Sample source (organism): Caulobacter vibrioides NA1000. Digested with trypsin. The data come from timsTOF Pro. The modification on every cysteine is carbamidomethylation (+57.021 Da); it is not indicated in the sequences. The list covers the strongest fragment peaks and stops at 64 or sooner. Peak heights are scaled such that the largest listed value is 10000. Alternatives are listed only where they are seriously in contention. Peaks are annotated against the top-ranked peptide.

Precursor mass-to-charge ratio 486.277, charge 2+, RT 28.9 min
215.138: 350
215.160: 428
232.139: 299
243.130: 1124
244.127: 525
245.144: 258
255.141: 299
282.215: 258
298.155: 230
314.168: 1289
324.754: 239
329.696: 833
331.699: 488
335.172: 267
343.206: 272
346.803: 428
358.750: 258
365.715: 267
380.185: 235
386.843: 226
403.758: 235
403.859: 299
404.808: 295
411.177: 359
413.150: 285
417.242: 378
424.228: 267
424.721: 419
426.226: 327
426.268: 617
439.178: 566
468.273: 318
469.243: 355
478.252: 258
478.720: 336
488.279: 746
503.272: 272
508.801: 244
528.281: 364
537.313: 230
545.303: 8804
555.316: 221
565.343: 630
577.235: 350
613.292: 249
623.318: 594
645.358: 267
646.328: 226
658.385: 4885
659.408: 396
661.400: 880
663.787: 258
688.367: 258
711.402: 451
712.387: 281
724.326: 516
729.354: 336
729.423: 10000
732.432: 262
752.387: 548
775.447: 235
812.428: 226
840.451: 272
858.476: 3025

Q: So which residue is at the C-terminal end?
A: Arginine, symbol R.

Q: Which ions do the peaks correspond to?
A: 729.423 -> y7 | 545.303 -> y5 | 658.385 -> y6 | 858.476 -> y8 | 314.168 -> b3 | 243.130 -> b2 | 329.696 -> y6++ | 488.279 -> y4 | 711.402 -> y7-H2O | 417.242 -> y3 | 528.281 -> y5-NH3 | 215.138 -> a2 | 712.387 -> y7-NH3 | 840.451 -> y8-H2O | 537.313 -> b6-H2O | 555.316 -> b6

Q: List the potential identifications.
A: LEALGAIER
Probability: 99%
Runners-up: none close

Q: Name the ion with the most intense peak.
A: The peak at m/z 729.423 comes from y7, that is, the last 7 residues (ALGAIER), charge 1+.